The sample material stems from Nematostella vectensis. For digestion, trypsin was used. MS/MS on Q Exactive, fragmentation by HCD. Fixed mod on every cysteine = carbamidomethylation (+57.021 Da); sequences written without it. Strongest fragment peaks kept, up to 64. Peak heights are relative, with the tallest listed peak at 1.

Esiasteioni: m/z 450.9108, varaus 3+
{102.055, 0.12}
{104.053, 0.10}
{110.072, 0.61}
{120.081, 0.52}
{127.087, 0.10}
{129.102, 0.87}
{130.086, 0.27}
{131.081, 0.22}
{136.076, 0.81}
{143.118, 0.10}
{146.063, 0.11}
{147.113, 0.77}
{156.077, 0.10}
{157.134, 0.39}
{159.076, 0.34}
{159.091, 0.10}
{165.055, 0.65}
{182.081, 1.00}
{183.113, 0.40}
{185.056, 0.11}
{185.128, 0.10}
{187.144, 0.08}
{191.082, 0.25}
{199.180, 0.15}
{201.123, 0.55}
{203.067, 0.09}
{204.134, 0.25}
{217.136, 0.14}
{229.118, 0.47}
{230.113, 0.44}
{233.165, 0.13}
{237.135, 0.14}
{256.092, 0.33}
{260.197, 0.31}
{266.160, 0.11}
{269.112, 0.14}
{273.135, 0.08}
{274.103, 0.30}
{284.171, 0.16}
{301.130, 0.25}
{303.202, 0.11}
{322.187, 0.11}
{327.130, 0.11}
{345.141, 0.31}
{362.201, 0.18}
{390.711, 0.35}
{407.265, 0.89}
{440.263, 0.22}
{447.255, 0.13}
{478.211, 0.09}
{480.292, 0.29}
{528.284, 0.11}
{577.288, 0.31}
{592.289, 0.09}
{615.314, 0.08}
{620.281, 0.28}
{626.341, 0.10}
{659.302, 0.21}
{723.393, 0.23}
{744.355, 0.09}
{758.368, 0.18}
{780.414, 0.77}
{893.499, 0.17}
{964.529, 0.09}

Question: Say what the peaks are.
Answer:
y1	147.113
y2	204.134
y3	303.202
y4	440.263
y5	626.341
y6	723.393
y6(2+)	362.201
y7	780.414
y7(2+)	390.711
y8	893.499
y8(2+)	447.255
y9	964.529
b2	229.118
y1-H2O	129.102
y1-NH3	130.086
a2	201.123
internal SAA	230.113
internal DSA-H2O	256.092
internal DSA	274.103
internal DSAA	345.141
internal PWHVG	577.288
imm. H	110.072
imm. W	159.091

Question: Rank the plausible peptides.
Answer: LDSAAIGPWHVGK
Confidence: 99%
Alternative assignments: n/a